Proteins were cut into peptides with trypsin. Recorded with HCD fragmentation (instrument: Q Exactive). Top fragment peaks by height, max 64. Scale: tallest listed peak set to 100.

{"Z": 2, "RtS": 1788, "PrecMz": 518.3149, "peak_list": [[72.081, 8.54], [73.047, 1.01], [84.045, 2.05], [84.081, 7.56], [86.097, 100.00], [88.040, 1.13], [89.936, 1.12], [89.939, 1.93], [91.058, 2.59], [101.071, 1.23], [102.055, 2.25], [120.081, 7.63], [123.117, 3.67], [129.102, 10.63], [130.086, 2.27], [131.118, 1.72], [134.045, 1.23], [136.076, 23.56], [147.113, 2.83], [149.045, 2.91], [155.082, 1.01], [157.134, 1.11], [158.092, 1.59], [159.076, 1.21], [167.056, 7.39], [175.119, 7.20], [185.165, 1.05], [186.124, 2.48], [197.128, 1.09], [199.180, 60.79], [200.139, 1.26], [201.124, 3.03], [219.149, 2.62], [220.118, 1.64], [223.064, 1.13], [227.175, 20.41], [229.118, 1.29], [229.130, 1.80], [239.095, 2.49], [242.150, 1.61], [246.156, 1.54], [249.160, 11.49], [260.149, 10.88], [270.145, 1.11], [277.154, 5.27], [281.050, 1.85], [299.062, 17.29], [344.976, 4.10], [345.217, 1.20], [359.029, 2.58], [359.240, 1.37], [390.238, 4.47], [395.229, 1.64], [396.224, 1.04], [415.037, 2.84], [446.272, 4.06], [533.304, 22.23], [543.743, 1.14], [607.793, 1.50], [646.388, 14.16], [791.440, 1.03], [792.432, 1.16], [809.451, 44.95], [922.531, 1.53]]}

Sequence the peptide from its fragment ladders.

Precursor m/z 518.3149, charge 2+, neutral mass 1034.615 Da.

y ions read from the C-terminal end; the starting point is water plus a proton (19.018):
y1 175.119: +156.101 = R
y2 246.156: +71.037 = A
y3 359.240: +113.084 = L/I
y4 446.272: +87.032 = S
y5 533.304: +87.032 = S
y6 646.388: +113.084 = L/I
y7 809.451: +163.063 = Y
y8 922.531: +113.080 = L/I
Difference between MH+ and the last y ion: 113.09 = L/I

b series, N-terminal end first, starting from the mass of a proton (1.007):
b2 227.175: +226.168 = maybe L/I + L/I
b3 390.238: +163.063 = Y

Answer: the peptide is LIYLSSLAR, with calculated mass 1034.612 Da. The steps do not tell L from I, so the letters chosen there are not shown by the ladders.

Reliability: near certain
Marked peaks: 86.097 is imm(L/I); 136.076 is imm(Y); 158.092 is y1-NH3; 175.119 is y1; 199.180 is a2; 201.124 is int(LS); 227.175 is b2; 229.130 is y2-NH3; 246.156 is y2; 249.160 is int(IY-CO); 277.154 is int(IY); 359.240 is y3; 390.238 is b3; 396.224 is y7-H2O^2; 446.272 is y4; 533.304 is y5; 646.388 is y6; 791.440 is y7-H2O; 792.432 is y7-NH3; 809.451 is y7; 922.531 is y8